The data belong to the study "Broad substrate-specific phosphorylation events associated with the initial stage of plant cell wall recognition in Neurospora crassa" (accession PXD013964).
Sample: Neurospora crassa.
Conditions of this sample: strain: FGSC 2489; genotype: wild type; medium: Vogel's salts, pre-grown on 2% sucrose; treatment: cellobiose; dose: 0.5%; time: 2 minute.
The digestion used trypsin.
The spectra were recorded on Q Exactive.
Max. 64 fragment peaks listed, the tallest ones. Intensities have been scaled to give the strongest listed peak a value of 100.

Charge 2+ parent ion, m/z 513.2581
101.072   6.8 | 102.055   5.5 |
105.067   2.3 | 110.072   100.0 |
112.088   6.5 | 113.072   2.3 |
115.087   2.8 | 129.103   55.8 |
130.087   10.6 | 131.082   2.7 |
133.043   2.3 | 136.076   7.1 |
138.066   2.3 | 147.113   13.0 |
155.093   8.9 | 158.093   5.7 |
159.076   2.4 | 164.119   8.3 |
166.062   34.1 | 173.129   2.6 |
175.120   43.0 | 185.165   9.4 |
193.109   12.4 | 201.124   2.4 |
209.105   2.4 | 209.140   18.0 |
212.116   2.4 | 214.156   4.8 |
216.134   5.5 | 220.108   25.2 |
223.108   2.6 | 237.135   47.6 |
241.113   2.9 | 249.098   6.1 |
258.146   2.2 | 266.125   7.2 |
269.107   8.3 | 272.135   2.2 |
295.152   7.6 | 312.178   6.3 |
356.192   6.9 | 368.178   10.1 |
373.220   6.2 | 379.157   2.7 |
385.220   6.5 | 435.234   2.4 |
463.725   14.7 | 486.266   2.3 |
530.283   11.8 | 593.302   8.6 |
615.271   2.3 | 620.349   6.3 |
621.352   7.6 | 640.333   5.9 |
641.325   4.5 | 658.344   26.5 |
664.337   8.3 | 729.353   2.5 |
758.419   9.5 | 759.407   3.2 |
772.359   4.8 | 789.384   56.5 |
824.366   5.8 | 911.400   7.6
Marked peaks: 175.120 y1 +R, 312.178 y2 +H, 530.283 y4 +FA, 658.344 y5 +Q, 789.384 y6 +M, 463.725 y7++ +H, 237.135 b2 +VH, 368.178 b3 +M, 158.093 y1-NH3, 295.152 y2-NH3, 772.359 y6-NH3, 209.140 a2, 209.105 int. AH, 241.113 int. HM-CO, 269.107 int. HM, 101.072 Q immonium, 110.072 H immonium, 112.088 R-NH3 immonium
Ranking:
1. VHMQFAHR (prob. 99%)
Modified residues: none
Monoisotopic mass: 1024.5025 Da
Intensity explained: 52%
Bonds covered: 6 of 7
Organism: Neurospora crassa
Precursor neutral mass: 1024.502 Da